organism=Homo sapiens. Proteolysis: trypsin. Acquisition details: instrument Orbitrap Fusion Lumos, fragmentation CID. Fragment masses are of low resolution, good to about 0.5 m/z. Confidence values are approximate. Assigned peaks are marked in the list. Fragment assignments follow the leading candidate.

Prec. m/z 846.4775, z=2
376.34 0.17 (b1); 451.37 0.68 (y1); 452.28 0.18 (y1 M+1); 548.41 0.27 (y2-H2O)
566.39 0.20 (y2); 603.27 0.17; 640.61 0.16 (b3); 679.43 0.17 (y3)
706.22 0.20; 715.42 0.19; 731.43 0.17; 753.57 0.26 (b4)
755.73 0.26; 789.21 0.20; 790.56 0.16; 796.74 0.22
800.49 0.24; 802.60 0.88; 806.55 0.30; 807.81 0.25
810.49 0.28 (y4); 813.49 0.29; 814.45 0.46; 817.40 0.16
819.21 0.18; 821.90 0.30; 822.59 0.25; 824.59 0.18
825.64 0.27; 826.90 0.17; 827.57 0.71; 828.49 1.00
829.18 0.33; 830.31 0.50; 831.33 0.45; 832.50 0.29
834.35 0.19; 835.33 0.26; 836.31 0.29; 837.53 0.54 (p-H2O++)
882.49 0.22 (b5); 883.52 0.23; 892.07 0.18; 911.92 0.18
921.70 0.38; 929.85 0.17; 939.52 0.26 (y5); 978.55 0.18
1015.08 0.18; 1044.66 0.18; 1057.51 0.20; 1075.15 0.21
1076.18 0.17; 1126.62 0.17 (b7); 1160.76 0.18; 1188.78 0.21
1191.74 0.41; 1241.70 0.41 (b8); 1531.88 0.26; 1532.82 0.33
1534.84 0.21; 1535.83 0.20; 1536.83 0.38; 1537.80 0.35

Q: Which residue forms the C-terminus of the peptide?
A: K (lysine).

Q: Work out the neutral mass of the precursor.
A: Take the m/z, subtract 1.00728, multiply what remains by 2, and you get 1690.940 Da.

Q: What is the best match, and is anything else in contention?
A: {"[+304.2071]-ATYLEMLDK[+304.2071]": "99%"}

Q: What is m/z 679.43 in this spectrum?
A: You are looking at y3 at m/z 679.43, which corresponds to the last 3 residues (LDK), charge 1+.

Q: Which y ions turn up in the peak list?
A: y1, y2, y3, y4 and y5.

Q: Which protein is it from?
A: Protein MON2 homolog (MON2, Q7Z3U7), residues 465 to 473.

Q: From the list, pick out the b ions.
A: b1, b3, b4, b5, b7 and b8.